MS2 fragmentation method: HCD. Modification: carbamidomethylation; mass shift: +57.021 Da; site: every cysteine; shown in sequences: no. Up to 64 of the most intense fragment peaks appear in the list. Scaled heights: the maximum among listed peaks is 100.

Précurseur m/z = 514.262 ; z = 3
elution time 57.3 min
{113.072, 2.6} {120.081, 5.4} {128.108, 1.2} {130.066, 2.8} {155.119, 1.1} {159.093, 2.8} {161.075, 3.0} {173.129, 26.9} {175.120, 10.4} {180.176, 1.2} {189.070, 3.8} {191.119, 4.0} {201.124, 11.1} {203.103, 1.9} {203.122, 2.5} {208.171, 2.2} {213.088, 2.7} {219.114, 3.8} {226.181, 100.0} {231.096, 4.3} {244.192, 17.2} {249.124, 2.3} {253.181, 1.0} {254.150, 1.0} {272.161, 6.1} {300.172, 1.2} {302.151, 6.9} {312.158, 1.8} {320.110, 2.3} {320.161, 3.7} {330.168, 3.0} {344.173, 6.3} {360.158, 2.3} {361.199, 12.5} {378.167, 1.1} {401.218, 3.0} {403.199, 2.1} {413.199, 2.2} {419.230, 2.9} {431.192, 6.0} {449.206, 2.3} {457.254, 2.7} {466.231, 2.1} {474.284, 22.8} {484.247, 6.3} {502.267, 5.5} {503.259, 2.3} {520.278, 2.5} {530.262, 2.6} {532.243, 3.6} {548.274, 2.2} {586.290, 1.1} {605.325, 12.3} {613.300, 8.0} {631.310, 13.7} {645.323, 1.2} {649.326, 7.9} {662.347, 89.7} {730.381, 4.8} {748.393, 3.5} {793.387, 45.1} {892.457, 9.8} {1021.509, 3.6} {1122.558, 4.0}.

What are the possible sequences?
TVAFTEVMGMLWR (very strong, 99%)

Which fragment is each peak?
662.35 y5; 793.39 y6; 173.13 a2; 474.28 y3; 631.31 b6-H2O; 361.20 y2; 605.33 y4; 201.12 b2; 175.12 y1; 892.46 y7; 649.33 b6; 302.15 int AFT-H2O; 344.17 y2-NH3; 272.16 b3; 502.27 b5-H2O; 120.08 Imm-F; 730.38 b7-H2O; 1122.56 y9; 191.12 int AF-CO; 189.07 int MG; 219.11 int AF; 320.16 int AFT; 1021.51 y8; 748.39 b7; 401.22 b4-H2O; 161.08 int MG-CO; 330.17 int TEV; 419.23 b4; 159.09 Imm-W; 457.25 y3-NH3; 520.28 b5; 449.21 int AFTE; 249.12 int FT; 360.16 int EVM; 320.11 int MGM; 312.16 int TEV-H2O; 300.17 int LW; 645.32 y5-NH3; 378.17 int FTE; 254.15 b3-H2O

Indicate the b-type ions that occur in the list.
b2, b3, b4, b5, b6 and b7.